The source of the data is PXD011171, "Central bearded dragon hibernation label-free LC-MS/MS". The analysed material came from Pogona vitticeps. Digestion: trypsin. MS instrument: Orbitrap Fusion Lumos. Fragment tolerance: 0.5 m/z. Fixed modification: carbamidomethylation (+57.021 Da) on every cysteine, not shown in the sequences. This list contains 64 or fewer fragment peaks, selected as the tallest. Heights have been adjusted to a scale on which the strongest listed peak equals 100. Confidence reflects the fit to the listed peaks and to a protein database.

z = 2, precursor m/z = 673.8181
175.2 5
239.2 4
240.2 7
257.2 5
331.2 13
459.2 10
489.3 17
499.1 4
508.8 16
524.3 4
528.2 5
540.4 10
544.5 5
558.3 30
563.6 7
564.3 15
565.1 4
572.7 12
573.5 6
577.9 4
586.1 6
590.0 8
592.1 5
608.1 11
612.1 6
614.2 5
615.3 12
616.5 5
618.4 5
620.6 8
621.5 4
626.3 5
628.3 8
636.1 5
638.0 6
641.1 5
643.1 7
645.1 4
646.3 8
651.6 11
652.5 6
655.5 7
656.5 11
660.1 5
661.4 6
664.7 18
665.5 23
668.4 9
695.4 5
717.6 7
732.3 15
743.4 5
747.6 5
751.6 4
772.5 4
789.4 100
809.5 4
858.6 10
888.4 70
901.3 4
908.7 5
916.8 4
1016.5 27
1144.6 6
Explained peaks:
m/z 789.4: y8
m/z 888.4: y9
m/z 558.3: b5
m/z 1016.5: y10
m/z 664.7: prec-H2O++
m/z 489.3: y4
m/z 508.8: y10++
m/z 732.3: y7
m/z 331.2: b3
m/z 615.3: b6
m/z 572.7: y11++
m/z 540.4: b5-H2O
m/z 459.2: b4
m/z 858.6: b9
m/z 616.5: b6 isotope
m/z 743.4: b8
Best candidate: MAQKVGGADGCPR (99%)
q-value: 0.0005
Protein: Cysteine and glycine-rich protein 1 (CSRP1, A0A6J0STL3)
Residues: 109-121
Organism: Pogona vitticeps
Precursor neutral mass: 1345.622 Da
Order not shown by the fragments: M1-A2, G7-A8, G10-R13